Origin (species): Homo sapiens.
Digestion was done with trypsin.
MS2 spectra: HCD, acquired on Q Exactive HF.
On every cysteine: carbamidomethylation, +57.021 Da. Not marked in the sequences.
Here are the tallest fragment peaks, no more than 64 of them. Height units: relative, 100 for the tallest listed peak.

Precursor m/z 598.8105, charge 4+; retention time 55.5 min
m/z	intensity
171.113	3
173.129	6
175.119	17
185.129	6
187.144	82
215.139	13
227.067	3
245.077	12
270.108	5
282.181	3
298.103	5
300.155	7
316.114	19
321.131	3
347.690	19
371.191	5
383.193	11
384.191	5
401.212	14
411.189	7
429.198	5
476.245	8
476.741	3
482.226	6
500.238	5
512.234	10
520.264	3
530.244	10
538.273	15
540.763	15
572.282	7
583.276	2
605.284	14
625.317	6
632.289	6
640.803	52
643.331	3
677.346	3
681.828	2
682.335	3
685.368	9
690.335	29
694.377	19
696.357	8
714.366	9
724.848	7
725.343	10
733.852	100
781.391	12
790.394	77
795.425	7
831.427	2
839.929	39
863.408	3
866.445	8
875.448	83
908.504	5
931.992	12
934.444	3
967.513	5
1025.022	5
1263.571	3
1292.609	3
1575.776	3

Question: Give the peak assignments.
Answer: AV internal at 171.113, y1 at 175.119, AI internal at 185.129, a2 at 187.144, b2 at 215.139, ED-H2O internal at 227.067, ED internal at 245.077, EDA-H2O internal at 298.103, DAI internal at 300.155, EDA internal at 316.114, y5++ at 347.690, DAIA internal at 371.191, y3-NH3 at 384.191, y3 at 401.212, IEDA internal at 429.198, y8++ at 476.245, b5-H2O at 512.234, y4-H2O at 520.264, b5 at 530.244, y4 at 538.273, y9++ at 540.763, y10++ at 605.284, b6-H2O at 625.317, y11-NH3++ at 632.289, y11++ at 640.803, b6 at 643.331, y5-NH3 at 677.346, y12-NH3++ at 681.828, y12-NH3++ isotope at 682.335, y12++ at 690.335, y5 at 694.377, b7-H2O at 696.357, b7 at 714.366, y13-H2O++ at 724.848, y13-NH3++ at 725.343, y13++ at 733.852, y14-H2O++ at 781.391, y14++ at 790.394, b8-H2O at 795.425, y15++ at 839.929, y7-NH3 at 863.408, y16-H2O++ at 866.445, y16++ at 875.448, b9-H2O at 908.504, y17++ at 931.992, y8-NH3 at 934.444, y18++ at 967.513, y19++ at 1025.022, y11-NH3 at 1263.571

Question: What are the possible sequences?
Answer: TIEDAIAVLSVAEEAADRHPER [99%]

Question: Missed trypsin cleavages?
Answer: The missed-cleavage count is 1, with no cut after R18.

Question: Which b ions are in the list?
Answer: b2, b5, b6 and b7.

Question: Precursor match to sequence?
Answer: m/z calculated: 598.8080. Resulting error: +4.1 ppm.

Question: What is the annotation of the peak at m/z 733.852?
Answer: Identity of m/z 733.852: y13++ - the last 13 residues (SVAEEAADRHPER), charge 2+.